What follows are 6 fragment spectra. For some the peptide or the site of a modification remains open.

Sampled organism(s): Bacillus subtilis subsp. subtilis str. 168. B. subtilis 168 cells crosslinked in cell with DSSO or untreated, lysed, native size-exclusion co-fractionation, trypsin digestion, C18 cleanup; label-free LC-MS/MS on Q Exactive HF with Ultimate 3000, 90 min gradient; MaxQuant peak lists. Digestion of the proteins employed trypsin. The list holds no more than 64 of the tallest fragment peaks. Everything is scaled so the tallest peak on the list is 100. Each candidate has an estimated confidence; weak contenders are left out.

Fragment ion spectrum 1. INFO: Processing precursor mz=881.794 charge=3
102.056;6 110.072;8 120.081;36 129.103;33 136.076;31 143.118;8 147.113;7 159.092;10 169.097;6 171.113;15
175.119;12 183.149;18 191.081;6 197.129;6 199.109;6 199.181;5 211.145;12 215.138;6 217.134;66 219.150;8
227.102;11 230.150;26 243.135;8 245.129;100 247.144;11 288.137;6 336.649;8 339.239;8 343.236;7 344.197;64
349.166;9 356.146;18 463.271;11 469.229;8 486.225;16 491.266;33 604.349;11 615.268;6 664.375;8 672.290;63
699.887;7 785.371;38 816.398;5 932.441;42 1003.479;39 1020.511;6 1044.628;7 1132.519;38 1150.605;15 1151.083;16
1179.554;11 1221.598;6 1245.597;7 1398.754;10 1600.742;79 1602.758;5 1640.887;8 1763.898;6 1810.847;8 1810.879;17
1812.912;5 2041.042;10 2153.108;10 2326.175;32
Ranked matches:
* PFVFITKPIPEEIEAFIGEHC[+71.0371]R (fairly high, 90%)
Peaks accounted for: y1 +R = 175.119 | y2 +C[+71.0371] = 349.166 | y3 +H = 486.225 | y4 +E = 615.268 | y5 +G = 672.290 | y5^2 = 336.649 | y6 +I = 785.371 | y7 +F = 932.441 | y8 +A = 1003.479 | y9 +E = 1132.519 | y10 +I = 1245.597 | y13 +PEE = 1600.742 | y15 +PI = 1810.879 | y17^2 +TK = 1020.511 | y18 +I = 2153.108 | b2 +PF = 245.129 | b3 +V = 344.197 | b4 +F = 491.266 | b5 +I = 604.349 | b12 = 1398.754 | b12^2 = 699.887 | b14 +IE = 1640.887 | a2 = 217.134 | a4 = 463.271 | int. IG-CO = 143.118 | int. IG = 171.113 | int. PI-CO = 183.149 | int. IT-H2O = 197.129 | int. PE-CO = 199.109 | int. PI = 211.145 | int. IT = 215.138 | int. FV-CO = 219.150 | int. PE = 227.102 | int. TK = 230.150 | int. EI = 243.135 | int. FV = 247.144 | int. KPI = 339.239 | int. ITK = 343.236 | int. PEE = 356.146 | int. IPEE = 469.229 | imm. E = 102.056 | imm. H = 110.072 | imm. F = 120.081

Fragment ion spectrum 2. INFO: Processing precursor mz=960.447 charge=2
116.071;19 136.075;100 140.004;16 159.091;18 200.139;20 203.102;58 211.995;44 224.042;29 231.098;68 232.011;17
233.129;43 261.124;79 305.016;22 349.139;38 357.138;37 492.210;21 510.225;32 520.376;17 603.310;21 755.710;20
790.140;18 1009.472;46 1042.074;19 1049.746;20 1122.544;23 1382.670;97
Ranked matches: no reliable match

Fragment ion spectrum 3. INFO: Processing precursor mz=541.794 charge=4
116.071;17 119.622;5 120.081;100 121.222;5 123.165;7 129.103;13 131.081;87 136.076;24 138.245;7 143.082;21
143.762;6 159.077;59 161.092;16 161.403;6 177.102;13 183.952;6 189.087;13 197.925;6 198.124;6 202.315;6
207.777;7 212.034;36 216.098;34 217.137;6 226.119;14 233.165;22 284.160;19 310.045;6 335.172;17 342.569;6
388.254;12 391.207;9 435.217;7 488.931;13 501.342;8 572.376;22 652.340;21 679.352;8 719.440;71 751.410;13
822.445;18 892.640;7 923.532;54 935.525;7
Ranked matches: no reliable match

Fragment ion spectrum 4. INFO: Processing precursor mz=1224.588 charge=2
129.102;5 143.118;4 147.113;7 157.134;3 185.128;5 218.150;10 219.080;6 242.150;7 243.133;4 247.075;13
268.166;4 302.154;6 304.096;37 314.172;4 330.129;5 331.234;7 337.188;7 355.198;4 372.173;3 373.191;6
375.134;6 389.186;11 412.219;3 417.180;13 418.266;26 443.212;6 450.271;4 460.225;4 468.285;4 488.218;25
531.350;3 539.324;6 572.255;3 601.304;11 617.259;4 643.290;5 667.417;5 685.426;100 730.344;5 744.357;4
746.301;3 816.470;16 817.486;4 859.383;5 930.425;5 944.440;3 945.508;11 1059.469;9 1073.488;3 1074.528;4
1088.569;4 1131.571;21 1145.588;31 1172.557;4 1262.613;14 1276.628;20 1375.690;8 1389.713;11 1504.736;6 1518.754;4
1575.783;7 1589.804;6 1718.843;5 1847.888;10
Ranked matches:
* DMGIALEEAELMGE(me)EMPGLSLAK (fairly high, 85%)
Peaks accounted for: y1 +K = 147.113 | y2 +A = 218.150 | y3 +L = 331.234 | y4 +S = 418.266 | y5 +L = 531.350 | y7 +PG = 685.426 | y8 +M = 816.470 | y9 +E = 945.508 | y10 +E(me) = 1088.569 | y11 +G = 1145.588 | y12 +M = 1276.628 | y13 +L = 1389.713 | y14 +E = 1518.754 | y15 +A = 1589.804 | y16 +E = 1718.843 | y17 +E = 1847.888 | b2 +DM = 247.075 | b3 +G = 304.096 | b4 +I = 417.180 | b5 +A = 488.218 | b6 +L = 601.304 | b7 +E = 730.344 | b8 +E = 859.383 | b9 +A = 930.425 | b10 +E = 1059.469 | b11 +L = 1172.557 | y1-H2O = 129.102 | y7-H2O = 667.417 | a2 = 219.080 | a4 = 389.186 | a5 = 460.225 | int. IA-CO = 157.134 | int. IA = 185.128 | int. GIA = 242.150 | int. LE = 243.133 | int. PGL = 268.166 | int. MGI = 302.154 | int. ALE = 314.172 | int. EEA = 330.129 | int. PGLS = 355.198 | int. MGIA = 373.191 | int. ALEE = 443.212 | int. PGLSL = 468.285

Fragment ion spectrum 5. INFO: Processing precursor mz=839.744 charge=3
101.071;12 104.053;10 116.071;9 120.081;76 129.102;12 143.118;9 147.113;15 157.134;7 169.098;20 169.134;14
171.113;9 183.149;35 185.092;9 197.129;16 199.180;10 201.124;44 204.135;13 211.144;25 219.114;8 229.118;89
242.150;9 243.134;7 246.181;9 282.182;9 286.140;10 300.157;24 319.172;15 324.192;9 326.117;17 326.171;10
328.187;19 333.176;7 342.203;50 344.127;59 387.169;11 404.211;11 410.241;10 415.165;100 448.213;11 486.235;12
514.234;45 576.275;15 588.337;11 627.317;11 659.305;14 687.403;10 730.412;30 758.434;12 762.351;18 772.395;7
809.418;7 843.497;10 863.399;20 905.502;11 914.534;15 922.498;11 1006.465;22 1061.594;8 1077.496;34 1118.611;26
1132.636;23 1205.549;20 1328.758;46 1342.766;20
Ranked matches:
* IDAVEMLMPALQQAE(me)TWQESGR (fairly high, 90%)
Peaks accounted for: y3 +SGR = 319.172 | y4 +E = 448.213 | y5 +Q = 576.275 | y6 +W = 762.351 | y7 +T = 863.399 | y8 +E(me) = 1006.465 | y9 +A = 1077.496 | y10 +Q = 1205.549 | b2 +ID = 229.118 | b3 +A = 300.157 | b6 +VEM = 659.305 | b7 +L = 772.395 | a2 = 201.124 | int. PAL = 282.182 | int. DAV = 286.140 | int. PALQ = 410.241 | imm. Q = 101.071 | imm. M = 104.053

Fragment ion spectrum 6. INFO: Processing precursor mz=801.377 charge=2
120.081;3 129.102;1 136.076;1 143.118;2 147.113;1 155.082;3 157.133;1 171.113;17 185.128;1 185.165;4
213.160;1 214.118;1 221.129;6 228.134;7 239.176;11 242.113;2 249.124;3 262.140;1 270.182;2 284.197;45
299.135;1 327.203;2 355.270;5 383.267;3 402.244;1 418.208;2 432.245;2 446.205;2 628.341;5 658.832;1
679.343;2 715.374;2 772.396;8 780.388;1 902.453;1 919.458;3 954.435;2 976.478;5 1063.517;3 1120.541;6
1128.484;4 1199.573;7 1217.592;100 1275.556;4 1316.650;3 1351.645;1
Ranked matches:
* INVFC[+71.0371]C[+71.0371]TPTE[+14.0157]YR (very low, 35%)
Peaks accounted for: y5 = 679.343 | y6 +T = 780.388 | y7 +C[+71.0371] = 954.435 | y8 +C[+71.0371] = 1128.484 | y9 +F = 1275.556 | b2 +IN = 228.134 | b3 +V = 327.203 | imm. F = 120.081 | imm. Y = 136.076